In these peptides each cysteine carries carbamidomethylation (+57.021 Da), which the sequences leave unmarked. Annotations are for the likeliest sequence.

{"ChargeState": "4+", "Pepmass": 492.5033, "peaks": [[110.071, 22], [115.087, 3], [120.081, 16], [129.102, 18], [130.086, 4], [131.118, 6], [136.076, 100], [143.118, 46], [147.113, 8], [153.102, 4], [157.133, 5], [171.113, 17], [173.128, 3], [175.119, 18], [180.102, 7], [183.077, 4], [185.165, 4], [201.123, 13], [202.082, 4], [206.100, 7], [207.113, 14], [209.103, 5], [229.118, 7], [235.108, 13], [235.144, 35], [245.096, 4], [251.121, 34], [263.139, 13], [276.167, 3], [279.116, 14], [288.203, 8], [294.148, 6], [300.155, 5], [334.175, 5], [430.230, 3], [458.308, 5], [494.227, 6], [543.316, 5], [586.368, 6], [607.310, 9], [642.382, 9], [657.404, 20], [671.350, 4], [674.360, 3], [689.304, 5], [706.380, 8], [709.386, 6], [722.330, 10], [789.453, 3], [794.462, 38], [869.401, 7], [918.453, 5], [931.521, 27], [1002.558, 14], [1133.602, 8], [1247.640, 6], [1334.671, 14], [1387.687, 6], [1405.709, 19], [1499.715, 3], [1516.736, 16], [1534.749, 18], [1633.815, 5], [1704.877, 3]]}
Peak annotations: 175.12 y1 +R; 458.31 y4 +ALV; 586.37 y5 +Q; 657.40 y6 +A; 794.46 y7 +H; 931.52 y8 +H; 1002.56 y9 +A; 1133.60 y10 +M; 1247.64 y11 +N; 1334.67 y12 +S; 1405.71 y13 +A; 1534.75 y14 +E; 1633.82 y15 +V; 263.14 b2 +VY; 334.18 b3 +A; 1516.74 y14-H2O; 235.14 a2; 143.12 int AV-CO; 171.11 int AV; 201.12 int VE-CO; 202.08 int SN; 207.11 int YA-CO; 209.10 int AH; 229.12 int VE; 235.11 int YA; 300.16 int AVE; 110.07 imm H; 136.08 imm Y
Shortlist:
#1 VYAVEASNMAHHAQALVR 99%
PTMs: none | Elemental formula: C85H135N27O25S | Precursor error: -0.1 ppm | Cleavages seen: 14 of 17 | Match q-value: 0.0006 | Observed mass: 1965.984 Da

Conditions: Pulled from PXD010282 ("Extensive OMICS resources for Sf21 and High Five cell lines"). The study covers Spodoptera frugiperda and Trichoplusia ni. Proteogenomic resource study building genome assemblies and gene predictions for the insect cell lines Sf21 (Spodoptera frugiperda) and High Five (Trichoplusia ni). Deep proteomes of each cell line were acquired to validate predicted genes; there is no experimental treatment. Recorded for this sample: strain: Sf21; material: cells; extract: tryptic peptides, high pH reversed-phase prefractionated; method: MaxQuant Andromeda peak list, HCD FTMS. Proteolysis was carried out with trypsin. Note that fragments of known charge are reported as if singly charged.